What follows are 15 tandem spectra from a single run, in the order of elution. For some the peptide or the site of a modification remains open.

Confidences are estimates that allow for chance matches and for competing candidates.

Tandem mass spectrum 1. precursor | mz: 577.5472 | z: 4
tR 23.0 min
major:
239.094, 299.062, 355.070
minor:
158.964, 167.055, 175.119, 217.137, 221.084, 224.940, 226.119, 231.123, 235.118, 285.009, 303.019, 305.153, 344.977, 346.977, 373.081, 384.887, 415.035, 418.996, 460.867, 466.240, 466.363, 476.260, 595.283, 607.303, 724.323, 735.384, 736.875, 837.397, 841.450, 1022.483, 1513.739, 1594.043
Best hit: MLDKHPSKPHIANLEEYQR via the M+1 peak (90%)
Ions assigned: 175.119 y1; 466.240 y3; 595.283 y4; 724.323 y5; 837.397 y6; 1022.483 y8; 735.384 b13^2; 607.303 b5-H2O; 217.137 a2

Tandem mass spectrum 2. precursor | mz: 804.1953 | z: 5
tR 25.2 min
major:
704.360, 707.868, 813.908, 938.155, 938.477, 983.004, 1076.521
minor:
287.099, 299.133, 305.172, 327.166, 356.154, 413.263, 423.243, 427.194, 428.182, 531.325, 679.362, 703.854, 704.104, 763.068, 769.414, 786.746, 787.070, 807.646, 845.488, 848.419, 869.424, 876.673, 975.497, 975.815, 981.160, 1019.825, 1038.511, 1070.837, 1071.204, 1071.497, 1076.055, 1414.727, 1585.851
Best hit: NASTAASSVNGDEPELDAHGKPIQPDGPATGADKADEVKR via the M+1 peak (65%); NASTAASSVN(deam)GDEPELDAHGKPIQPDGPATGADKADEVKR (25%)
Either deamidation, or the instrument picked a heavier isotope.
Ions assigned (top candidate): 531.325 y4; 845.488 y7; 423.243 y7^2; 679.362 y13^2; 1414.727 y14; 707.868 y14^2; 813.908 y16^2; 983.004 y19^2; 763.068 y22^3; 786.746 y23^3; 938.155 y27^3; 981.160 y28^3; 1038.511 y30^3; 1076.521 y31^3; 869.424 y17-NH3^2; 356.154 b4-H2O; 427.194 b5-H2O; 428.182 b5-NH3; 287.099 int NGD; 327.166 int GPAT

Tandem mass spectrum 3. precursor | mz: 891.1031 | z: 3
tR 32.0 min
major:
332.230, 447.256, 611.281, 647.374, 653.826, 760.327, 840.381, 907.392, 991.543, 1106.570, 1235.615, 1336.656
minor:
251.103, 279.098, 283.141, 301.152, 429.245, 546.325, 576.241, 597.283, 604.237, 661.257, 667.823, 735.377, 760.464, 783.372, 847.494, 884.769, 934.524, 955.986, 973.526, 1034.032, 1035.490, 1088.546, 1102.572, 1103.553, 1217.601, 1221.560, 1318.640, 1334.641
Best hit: YDSTHGVFKGEITEDGSSLTVN(deam)GKK via the M+1 peak (90%)
Ions assigned: 332.230 y3; 447.256 y4; 546.325 y5; 647.374 y6; 760.464 y7; 847.494 y8; 934.524 y9; 991.543 y10; 1106.570 y11; 1235.615 y12; 1336.656 y13; 955.986 y18^2; 1034.032 y20^2; 1102.572 y21^2; 279.098 b2; 604.237 b5; 661.257 b6; 760.327 b7; 907.392 b8; 1035.490 b9; 1221.560 b11; 611.281 b11^2; 1334.641 b12; 667.823 b12^2; 840.381 b15^2; 429.245 y4-H2O; 973.526 y10-H2O; 1217.601 y12-H2O; 1318.640 y13-H2O; 251.103 a2; 576.241 a5; 884.769 precursor-H2O^3; 301.152 int N(deam)GK

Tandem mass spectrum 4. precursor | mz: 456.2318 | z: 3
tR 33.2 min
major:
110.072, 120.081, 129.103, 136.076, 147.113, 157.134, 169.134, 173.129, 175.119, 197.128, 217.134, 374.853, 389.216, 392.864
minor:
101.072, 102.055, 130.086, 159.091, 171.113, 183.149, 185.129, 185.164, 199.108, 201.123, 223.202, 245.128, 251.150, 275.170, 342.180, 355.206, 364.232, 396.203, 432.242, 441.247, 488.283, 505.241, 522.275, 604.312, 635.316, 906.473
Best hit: VPPFYQM(ox)VNQK (99%)
Ions assigned: 147.113 y1; 275.170 y2; 389.216 y3; 488.283 y4; 635.316 y5; 197.128 b2; 441.247 b4; 604.312 b5; 129.103 y1-H2O; 130.086 y1-NH3; 169.134 a2; 342.180 int PPF; 505.241 int PPFY; 101.072 immonium Q; 120.081 immonium F; 136.076 immonium Y

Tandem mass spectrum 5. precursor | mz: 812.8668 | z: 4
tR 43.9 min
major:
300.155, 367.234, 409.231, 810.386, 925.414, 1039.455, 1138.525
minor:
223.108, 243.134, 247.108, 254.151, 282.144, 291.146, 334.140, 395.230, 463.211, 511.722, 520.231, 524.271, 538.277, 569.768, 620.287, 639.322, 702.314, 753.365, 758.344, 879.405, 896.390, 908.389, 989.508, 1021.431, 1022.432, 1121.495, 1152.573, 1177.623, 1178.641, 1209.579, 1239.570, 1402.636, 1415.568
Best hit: EGLIELTHNYGTEDDASYTVNN(deam)GNTEPHR via the M+1 peak (90%)
Ions assigned: 409.231 y3; 538.277 y4; 639.322 y5; 753.365 y6; 810.386 y7; 925.414 y8; 463.211 y8^2; 1039.455 y9; 520.231 y9^2; 1138.525 y10; 569.768 y10^2; 1239.570 y11; 620.287 y11^2; 1402.636 y12; 300.155 b3; 908.389 y8-NH3; 1022.432 y9-NH3; 511.722 y9-NH3^2; 1121.495 y10-NH3; 282.144 b3-H2O; 395.230 b4-H2O; 524.271 b5-H2O; 989.508 b9-H2O; 1152.573 b10-H2O; 243.134 int IE

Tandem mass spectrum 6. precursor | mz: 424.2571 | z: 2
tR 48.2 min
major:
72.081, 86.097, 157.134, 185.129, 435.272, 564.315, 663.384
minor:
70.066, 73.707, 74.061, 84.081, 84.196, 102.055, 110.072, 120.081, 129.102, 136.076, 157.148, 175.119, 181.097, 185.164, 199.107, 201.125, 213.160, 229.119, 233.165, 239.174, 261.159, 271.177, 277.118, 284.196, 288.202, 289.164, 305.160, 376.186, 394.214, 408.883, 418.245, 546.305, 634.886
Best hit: ALVEFRI (95%)
Ions assigned: 288.202 y2; 435.272 y3; 564.315 y4; 663.384 y5; 185.129 b2; 284.196 b3; 271.177 y2-NH3; 418.245 y3-NH3; 546.305 y4-H2O; 157.134 a2; 185.164 int LV-CO; 201.125 int VE-CO; 213.160 int LV; 229.119 int VE; 277.118 int EF; 376.186 int VEF; 72.081 immonium V; 86.097 immonium L/I; 102.055 immonium E; 120.081 immonium F

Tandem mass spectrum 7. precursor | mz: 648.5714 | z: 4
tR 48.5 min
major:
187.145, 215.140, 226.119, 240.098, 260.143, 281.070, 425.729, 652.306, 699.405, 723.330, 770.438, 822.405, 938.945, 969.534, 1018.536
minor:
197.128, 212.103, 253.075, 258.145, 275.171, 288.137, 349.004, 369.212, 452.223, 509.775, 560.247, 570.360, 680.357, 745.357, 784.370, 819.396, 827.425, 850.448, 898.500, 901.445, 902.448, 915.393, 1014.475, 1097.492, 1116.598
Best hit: EQLTLEPFERDHC(cam)LVAAEYNR via the M+1 peak (90%)
Ions assigned: 452.223 y3; 652.306 y5; 723.330 y6; 822.405 y7; 938.945 y15^2; 240.098 b2-H2O

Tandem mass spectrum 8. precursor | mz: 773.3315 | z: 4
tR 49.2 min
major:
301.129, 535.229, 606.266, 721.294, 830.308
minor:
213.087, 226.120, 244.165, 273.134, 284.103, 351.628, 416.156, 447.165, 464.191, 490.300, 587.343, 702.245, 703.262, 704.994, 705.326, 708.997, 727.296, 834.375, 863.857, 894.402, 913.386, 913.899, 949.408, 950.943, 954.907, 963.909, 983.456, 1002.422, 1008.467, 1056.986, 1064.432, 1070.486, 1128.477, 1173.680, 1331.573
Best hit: YHN(deam)GNDQPQGFGHIC(cam)VTVDDIDAAC(cam)ER via the M+1 peak (90%)
Ions assigned: 464.191 y3; 535.229 y4; 606.266 y5; 721.294 y6; 834.375 y7; 949.408 y8; 1064.432 y9; 301.129 b2; 416.156 b3; 702.245 b6; 351.628 b6^2; 830.308 b7; 727.296 b13^2; 863.857 b15^2; 913.386 b16^2; 963.909 b17^2; 1128.477 b20^2; 447.165 y3-NH3; 954.907 b17-H2O^2; 273.134 a2; 226.120 int QP

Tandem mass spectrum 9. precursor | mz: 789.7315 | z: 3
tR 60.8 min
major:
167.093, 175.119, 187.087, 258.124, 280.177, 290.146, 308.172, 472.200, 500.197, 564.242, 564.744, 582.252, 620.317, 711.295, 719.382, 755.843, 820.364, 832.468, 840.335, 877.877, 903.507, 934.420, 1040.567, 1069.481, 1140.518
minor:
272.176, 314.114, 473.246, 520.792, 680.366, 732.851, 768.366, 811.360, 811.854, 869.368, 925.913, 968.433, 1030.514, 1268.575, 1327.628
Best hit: H(cam)LYSLNANDEIHALVFSPNR (25%); (cam)-HLYSLNANDEIHALVFSPNR (10%); something else (65%)
Too few site-determining ions to place the modification firmly.
Ions assigned (top candidate): 175.119 y1; 473.246 y4; 620.317 y5; 719.382 y6; 832.468 y7; 903.507 y8; 1040.567 y9; 1030.514 y18^2; 308.172 b2; 1327.628 b11; 732.851 b12^2; 768.366 b13^2; 167.093 a1; 280.177 a2

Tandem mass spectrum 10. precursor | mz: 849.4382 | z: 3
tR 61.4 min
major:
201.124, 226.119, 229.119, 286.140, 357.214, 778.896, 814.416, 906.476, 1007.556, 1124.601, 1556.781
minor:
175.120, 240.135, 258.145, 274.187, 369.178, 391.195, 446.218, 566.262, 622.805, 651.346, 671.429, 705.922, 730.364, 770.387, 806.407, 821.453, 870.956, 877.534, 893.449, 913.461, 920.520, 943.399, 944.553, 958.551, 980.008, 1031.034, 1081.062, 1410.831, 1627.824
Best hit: VEGVTTFALAPSNNHSVAVFISER via the M+1 peak (99%)
Ions assigned: 175.120 y1; 391.195 y3; 651.346 y5; 821.453 y7; 920.520 y8; 1007.556 y9; 730.364 y13^2; 1556.781 y14; 778.896 y14^2; 1627.824 y15; 814.416 y15^2; 870.956 y16^2; 906.476 y17^2; 980.008 y18^2; 1081.062 y20^2; 229.119 b2; 286.140 b3; 770.387 y14-NH3^2; 201.124 a2; 258.145 a3; 357.214 int SVAV

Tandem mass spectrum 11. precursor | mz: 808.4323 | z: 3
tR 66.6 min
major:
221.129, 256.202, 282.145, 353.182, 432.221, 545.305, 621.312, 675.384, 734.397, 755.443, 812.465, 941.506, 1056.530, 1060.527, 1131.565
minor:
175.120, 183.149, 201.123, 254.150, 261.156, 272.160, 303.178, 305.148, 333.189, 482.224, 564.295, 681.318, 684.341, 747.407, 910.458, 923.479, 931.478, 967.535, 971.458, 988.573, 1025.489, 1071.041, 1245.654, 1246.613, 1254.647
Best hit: (cam)-IIGATAHFVTADLDEGPIIEQR (30%); something else (70%)
Ions assigned: 175.120 y1; 303.178 y2; 432.221 y3; 545.305 y4; 755.443 y6; 812.465 y7; 941.506 y8; 1056.530 y9; 967.535 b9; 1254.647 b12; 256.202 a2; 254.150 int VTA-H2O; 272.160 int VTA

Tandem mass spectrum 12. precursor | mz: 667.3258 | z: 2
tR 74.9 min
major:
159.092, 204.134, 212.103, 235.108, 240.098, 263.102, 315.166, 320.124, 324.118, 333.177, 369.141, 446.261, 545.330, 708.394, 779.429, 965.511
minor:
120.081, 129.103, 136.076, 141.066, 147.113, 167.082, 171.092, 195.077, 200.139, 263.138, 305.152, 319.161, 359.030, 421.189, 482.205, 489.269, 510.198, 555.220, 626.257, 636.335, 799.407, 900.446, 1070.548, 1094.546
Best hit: DFGLTYFGLGDK via the M+1 peak (98%)
Ions assigned: 147.113 y1; 319.161 y3; 489.269 y5; 636.335 y6; 799.407 y7; 900.446 y8; 1070.548 y10; 263.102 b2; 320.124 b3; 129.103 y1-H2O; 235.108 a2; 120.081 immonium F; 136.076 immonium Y

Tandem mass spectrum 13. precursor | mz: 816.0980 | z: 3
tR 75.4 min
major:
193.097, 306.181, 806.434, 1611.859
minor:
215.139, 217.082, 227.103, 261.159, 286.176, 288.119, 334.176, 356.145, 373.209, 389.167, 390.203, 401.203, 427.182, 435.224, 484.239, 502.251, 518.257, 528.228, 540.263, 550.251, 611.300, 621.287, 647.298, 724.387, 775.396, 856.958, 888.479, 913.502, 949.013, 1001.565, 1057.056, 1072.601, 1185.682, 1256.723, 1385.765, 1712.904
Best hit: (cam)-YITDAITPEEAIALLKEQEGGK (70%); something else (30%)
Ions assigned: 261.159 y3; 390.203 y4; 518.257 y5; 647.298 y6; 775.396 y7; 888.479 y8; 1001.565 y9; 1072.601 y10; 1185.682 y11; 1256.723 y12; 1385.765 y13; 1611.859 y15; 806.434 y15^2; 1712.904 y16; 856.958 y16^2; 913.502 y17^2; 949.013 y18^2; 1057.056 y20^2; 334.176 b2; 435.224 b3; 550.251 b4; 621.287 b5; 193.097 a1; 306.181 a2; 215.139 int IT; 217.082 int TD; 227.103 int PE; 286.176 int AIT; 288.119 int TDA; 356.145 int PEE; 401.203 int ITDA; 427.182 int PEEA; 540.263 int PEEAI; 611.300 int PEEAIA

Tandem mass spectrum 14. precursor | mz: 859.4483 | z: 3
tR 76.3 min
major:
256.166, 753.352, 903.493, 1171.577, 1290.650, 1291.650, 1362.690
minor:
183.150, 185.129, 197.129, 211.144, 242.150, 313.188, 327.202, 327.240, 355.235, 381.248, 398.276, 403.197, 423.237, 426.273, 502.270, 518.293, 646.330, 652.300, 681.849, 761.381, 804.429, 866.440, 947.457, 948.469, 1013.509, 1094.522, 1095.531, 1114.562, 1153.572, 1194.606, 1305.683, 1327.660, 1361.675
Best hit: KISEAAGFVPTFGVGTFLTNDFTR via the M+1 peak (90%)
Ions assigned: 423.237 y3; 652.300 y5; 753.352 y6; 866.440 y7; 1013.509 y8; 1114.562 y9; 1171.577 y10; 1327.660 y12; 804.429 b8; 903.493 b9; 1305.683 b13; 1153.572 y10-H2O; 403.197 int PTFG; 502.270 int PTFGV

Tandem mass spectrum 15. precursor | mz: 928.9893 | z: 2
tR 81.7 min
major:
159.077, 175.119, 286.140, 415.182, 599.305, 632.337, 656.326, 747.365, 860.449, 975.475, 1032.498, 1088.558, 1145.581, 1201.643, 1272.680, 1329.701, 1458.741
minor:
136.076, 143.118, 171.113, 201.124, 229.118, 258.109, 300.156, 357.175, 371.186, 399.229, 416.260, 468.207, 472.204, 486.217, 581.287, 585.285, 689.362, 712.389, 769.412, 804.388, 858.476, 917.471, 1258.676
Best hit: GIDLE(cam)ALLDLDSEQLR (70%); something else (30%)
Ions assigned: 175.119 y1; 416.260 y3; 632.337 y5; 747.365 y6; 860.449 y7; 975.475 y8; 1088.558 y9; 1201.643 y10; 1272.680 y11; 1458.741 y12; 171.113 b2; 286.140 b3; 585.285 b5; 656.326 b6; 769.412 b7; 143.118 a2; 201.124 int ID-CO; 229.118 int ID; 258.109 int E(cam)A; 300.156 int LE(cam); 415.182 int DLE(cam); 486.217 int DLE(cam)A

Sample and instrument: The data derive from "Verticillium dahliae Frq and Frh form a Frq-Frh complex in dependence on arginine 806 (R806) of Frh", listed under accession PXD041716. Taxonomy: Verticillium dahliae JR2. Recorded for this sample: strain: JR2; material: mycelium; medium: simulated xylem medium (liquid); time: 2 days. The protein sample was treated with trypsin for digestion. Mass spectrometer Q Exactive HF, fragmentation HCD.